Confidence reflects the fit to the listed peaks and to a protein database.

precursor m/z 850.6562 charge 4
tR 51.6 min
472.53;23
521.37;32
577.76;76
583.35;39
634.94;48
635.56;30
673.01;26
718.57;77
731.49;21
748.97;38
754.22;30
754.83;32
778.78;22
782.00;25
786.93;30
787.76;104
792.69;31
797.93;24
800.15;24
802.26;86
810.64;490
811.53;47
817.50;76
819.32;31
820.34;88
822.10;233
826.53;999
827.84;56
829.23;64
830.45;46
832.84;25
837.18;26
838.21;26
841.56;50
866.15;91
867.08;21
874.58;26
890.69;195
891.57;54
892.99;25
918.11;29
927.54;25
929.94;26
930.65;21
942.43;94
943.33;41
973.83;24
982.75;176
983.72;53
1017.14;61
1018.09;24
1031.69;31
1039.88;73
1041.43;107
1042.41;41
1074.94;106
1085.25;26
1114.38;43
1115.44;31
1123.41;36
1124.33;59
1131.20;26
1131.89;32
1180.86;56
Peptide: RPPS[Phospho]PDVIVLS[Phospho]DSEQPSS[Phospho]PRVNGLTTVALK
Estimated probability: 35%
Other contenders: RPPS[Phospho]PDVIVLSDS[Phospho]EQPSS[Phospho]PRVNGLTTVALK (confidence 25%); RPPS[Phospho]PDVIVLS[Phospho]DSEQPS[Phospho]SPRVNGLTTVALK (confidence 5%)
These differ only in where the modification sits.
Matched peaks under the best match:
472.53;23 "n/a"
521.37;32 "n/a"
577.76;76 "n/a"
583.35;39 "n/a"
634.94;48 "n/a"
635.56;30 "n/a"
673.01;26 "n/a"
718.57;77 "n/a"
731.49;21 "n/a"
748.97;38 "n/a"
754.22;30 "n/a"
754.83;32 "n/a"
778.78;22 "n/a"
782.00;25 "n/a"
786.93;30 "n/a"
787.76;104 "n/a"
792.69;31 "n/a"
797.93;24 "n/a"
800.15;24 "n/a"
802.26;86 "y8"
810.64;490 "y15^2"
811.53;47 "n/a"
817.50;76 "n/a"
819.32;31 "n/a"
820.34;88 "y22^3"
822.10;233 "n/a"
826.53;999 "precursor-98^4"
827.84;56 "n/a"
829.23;64 "b7"
830.45;46 "n/a"
832.84;25 "n/a"
837.18;26 "n/a"
838.21;26 "n/a"
841.56;50 "n/a"
866.15;91 "n/a"
867.08;21 "n/a"
874.58;26 "n/a"
890.69;195 "n/a"
891.57;54 "n/a"
892.99;25 "n/a"
918.11;29 "n/a"
927.54;25 "n/a"
929.94;26 "n/a"
930.65;21 "n/a"
942.43;94 "b8"
943.33;41 "n/a"
973.83;24 "n/a"
982.75;176 "y18^2 or b17^2"
983.72;53 "n/a"
1017.14;61 "n/a"
1018.09;24 "n/a"
1031.69;31 "n/a"
1039.88;73 "n/a"
1041.43;107 "b9"
1042.41;41 "b9 M+1"
1074.94;106 "y20-98^2"
1085.25;26 "n/a"
1114.38;43 "n/a"
1115.44;31 "n/a"
1123.41;36 "n/a"
1124.33;59 "n/a"
1131.20;26 "n/a"
1131.89;32 "n/a"
1180.86;56 "n/a"

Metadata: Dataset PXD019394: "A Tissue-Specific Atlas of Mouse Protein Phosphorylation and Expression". The sample was taken from Mus musculus. The sample: run type: fraction series; material: testis; extract: phosphopeptides, SCX-IMAC enrichment; fraction: 5. Protein cleavage by trypsin. Instrument = LTQ Orbitrap; fragmentation = CID. Fragment masses are of low resolution, good to about 0.5 m/z.